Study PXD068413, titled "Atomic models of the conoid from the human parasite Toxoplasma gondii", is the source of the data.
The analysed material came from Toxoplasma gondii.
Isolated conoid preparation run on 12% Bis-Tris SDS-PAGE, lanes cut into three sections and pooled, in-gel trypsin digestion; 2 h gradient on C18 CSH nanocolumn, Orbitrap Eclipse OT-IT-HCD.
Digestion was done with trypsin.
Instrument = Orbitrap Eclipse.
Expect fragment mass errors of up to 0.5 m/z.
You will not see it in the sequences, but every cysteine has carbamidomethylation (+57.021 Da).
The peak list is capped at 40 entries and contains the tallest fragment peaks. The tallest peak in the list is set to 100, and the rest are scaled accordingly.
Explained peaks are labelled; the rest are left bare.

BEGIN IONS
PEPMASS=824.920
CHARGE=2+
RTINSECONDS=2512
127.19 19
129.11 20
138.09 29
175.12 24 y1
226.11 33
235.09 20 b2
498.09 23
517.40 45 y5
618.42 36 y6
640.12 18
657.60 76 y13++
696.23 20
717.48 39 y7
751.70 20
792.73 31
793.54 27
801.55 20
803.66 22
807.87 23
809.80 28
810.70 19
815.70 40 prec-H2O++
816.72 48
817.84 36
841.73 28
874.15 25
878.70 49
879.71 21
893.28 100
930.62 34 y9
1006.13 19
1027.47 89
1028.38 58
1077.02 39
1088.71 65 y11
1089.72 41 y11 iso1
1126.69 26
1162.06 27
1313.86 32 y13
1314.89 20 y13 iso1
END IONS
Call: SFTPQSANVVTPSGTR, probability 0.99
Mods: none; Formula: C70H113N21O25; Calculated monoisotopic mass: 1647.8216 Da; Bonds covered: 8 of 15; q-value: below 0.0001; Protein: Uncharacterized protein (TGME49_225560, S8G5U2); Position in protein: 208-223; Organism: Toxoplasma gondii; Measured neutral mass: 1647.825 Da